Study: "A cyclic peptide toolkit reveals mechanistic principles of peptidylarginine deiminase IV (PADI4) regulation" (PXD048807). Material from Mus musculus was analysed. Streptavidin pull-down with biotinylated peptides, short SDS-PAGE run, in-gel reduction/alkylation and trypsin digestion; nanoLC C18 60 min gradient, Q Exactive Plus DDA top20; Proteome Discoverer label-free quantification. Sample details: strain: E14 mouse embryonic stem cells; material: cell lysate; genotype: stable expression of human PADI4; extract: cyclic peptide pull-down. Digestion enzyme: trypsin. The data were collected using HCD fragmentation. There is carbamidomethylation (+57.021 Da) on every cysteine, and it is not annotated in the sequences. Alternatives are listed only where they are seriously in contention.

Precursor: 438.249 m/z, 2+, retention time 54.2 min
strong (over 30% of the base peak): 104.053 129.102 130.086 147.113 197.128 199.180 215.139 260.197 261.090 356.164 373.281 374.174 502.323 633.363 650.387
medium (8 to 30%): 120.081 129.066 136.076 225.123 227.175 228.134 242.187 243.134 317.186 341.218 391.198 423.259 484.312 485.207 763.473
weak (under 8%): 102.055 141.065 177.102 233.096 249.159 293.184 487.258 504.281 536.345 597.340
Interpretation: ELMELLK (99%)
Formula: C39H70N8O12S
Calculated monoisotopic mass: 874.4834 Da
Share of listed intensity explained: 68%
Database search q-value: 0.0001
Protein: Lymphocyte-specific helicase (Hells, Q60848)
Species: Mus musculus
Ion assignments:
- 147.113: y1
- 260.197: y2
- 373.281: y3
- 502.323: y4
- 633.363: y5
- 317.186: y5(2+)
- 243.134: b2
- 374.174: b3
- 129.102: y1-18
- 130.086: y1-17
- 242.187: y2-18
- 484.312: y4-18
- 225.123: b2-18
- 356.164: b3-18
- 485.207: b4-18
- 102.055: a1
- 215.139: a2
- 233.096: int ME-28
- 261.090: int ME
- 487.258: int LMEL
- 104.053: Imm-M
Probably mixed in: LLNLYIK, charge 2, m/z 438.78; its peaks: b2 227.175, b3 341.218, y3 423.259, y4 536.345, y5 650.387, y6 763.473